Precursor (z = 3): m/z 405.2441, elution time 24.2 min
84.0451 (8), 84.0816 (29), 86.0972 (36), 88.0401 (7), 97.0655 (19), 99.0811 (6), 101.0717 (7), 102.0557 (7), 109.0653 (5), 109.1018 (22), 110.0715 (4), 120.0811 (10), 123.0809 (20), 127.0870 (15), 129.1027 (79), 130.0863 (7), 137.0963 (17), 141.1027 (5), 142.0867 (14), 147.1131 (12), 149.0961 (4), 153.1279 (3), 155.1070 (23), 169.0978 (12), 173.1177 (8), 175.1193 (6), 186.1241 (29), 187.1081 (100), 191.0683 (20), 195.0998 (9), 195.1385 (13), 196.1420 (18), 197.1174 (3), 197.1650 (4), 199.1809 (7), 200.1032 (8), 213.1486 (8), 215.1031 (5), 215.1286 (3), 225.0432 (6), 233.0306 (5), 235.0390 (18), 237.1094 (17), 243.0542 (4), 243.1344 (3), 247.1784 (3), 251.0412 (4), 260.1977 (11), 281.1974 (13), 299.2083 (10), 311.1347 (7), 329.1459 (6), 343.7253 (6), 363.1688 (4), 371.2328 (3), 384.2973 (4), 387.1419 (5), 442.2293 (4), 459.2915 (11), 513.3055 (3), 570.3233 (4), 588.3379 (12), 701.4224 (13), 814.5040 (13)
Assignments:
187.1081 → a2
129.1027 → y1-H2O
86.0972 → imm. L/I
84.0816 → imm. K-NH3
701.4224 → y6
814.5040 → y7
588.3379 → y5
147.1131 → y1
459.2915 → y4
260.1977 → y2
299.2083 → internal-GKL
84.0451 → imm. E-H2O
88.0401 → a1
130.0863 → y1-NH3
311.1347 → internal-EAQ-H2O
102.0557 → imm. E
101.0717 → imm. Q
329.1459 → internal-EAQ
215.1031 → b2
442.2293 → internal-IEAQ
570.3233 → y5-H2O
371.2328 → y3-NH3
513.3055 → b5
Proposed peptides:
#1 DVGKLIEAQLK, 0.99
Mods: none
Elemental formula: C54H96N14O17
Error: +2.2 ppm
Explained intensity: 49%
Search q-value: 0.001
Source protein: Histidinol dehydrogenase (hisD, A0A0K2G8J1)
Taxon: Nitrospira moscoviensis
Observed mass: 1212.710 Da

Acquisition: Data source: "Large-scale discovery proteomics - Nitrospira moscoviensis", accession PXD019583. The sample material stems from Nitrospira moscoviensis. Recorded for this sample: strain: M-1; genome: NZ_CP011801.1; material: cells; medium: NOB mineral salts medium with nitrite; setting: membrane bioreactor, steady state; extract: membrane protein fraction (DDM solubilised). Enzymatic digestion was performed using trypsin. For these measurements the instrument was Q Exactive.